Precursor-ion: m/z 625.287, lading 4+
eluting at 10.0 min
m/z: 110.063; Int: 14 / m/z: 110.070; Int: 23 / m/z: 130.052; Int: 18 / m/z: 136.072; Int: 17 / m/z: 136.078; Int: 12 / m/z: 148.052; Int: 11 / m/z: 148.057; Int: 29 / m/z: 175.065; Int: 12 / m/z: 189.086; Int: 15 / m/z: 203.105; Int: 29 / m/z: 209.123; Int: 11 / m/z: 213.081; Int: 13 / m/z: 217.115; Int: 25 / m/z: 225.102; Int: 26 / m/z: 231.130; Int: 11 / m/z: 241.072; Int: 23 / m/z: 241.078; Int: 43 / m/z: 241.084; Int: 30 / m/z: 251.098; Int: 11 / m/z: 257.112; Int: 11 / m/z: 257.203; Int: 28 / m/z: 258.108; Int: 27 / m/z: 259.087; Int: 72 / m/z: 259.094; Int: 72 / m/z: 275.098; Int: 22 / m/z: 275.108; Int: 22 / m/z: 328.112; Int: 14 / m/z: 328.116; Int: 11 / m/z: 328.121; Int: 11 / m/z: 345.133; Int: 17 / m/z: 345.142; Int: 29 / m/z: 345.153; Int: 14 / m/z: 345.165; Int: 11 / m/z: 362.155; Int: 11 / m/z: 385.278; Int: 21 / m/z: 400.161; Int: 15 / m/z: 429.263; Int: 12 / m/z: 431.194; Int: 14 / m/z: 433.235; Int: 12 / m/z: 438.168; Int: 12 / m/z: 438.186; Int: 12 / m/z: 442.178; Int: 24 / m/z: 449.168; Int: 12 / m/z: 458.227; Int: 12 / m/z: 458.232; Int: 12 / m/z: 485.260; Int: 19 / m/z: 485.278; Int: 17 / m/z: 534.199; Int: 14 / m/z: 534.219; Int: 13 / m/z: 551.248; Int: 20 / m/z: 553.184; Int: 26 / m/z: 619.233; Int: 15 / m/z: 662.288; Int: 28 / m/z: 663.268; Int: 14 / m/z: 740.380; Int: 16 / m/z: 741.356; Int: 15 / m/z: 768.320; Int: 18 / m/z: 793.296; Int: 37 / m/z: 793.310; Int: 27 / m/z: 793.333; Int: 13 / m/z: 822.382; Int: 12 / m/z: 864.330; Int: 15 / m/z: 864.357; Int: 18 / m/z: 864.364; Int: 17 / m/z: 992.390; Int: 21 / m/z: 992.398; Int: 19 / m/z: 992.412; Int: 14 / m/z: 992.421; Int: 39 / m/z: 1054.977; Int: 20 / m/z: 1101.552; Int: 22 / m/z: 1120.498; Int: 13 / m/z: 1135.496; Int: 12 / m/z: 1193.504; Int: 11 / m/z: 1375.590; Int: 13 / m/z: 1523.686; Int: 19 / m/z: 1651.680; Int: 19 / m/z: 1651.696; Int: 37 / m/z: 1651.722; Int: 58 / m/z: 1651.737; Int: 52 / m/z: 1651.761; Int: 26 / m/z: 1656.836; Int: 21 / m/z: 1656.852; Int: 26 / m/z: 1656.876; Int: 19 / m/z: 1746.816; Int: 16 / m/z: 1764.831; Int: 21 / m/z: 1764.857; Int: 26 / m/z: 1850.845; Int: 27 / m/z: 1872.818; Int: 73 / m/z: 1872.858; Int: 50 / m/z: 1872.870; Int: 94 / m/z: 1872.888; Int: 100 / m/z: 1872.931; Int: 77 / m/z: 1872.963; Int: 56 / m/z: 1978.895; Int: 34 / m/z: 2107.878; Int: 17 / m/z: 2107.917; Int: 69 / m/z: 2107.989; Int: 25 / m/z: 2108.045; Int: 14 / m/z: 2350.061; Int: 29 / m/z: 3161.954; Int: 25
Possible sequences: {"SHHGDQMAQKSQSTQISQELEE": "99%"}
PTMs: none; Monoisotopic mass: 2497.1139 Da; Share of listed intensity explained: 19%; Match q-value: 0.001; Observed mass: 2497.119 Da
What each peak is:
259.094	y2-H2O
1651.722	b15
148.057	y1
662.288	b6
793.310	b7
225.102	b2
110.070	imm H
1764.831	b16
551.248	b15³⁺
1054.977	b19²⁺
992.398	b9
1523.686	b14
130.052	y1-H2O
1746.816	b16-H2O
864.330	b8
741.356	b20³⁺
534.199	b5
1120.498	b10
362.155	b3

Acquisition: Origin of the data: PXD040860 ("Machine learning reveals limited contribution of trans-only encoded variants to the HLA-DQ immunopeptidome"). Source species: Homo sapiens. Experimental condition: run type: fraction series; strain: IHW09060; material: HLA-homozygous B lymphoblastoid cells; medium: RPMI with 15% fetal bovine serum and sodium pyruvate; extract: HLA-DQ-bound peptides (SPVL3 antibody affinity eluate); fraction: RP-HPLC fraction 18. The workflow contained no protease digestion step. MS used: TripleTOF 5600.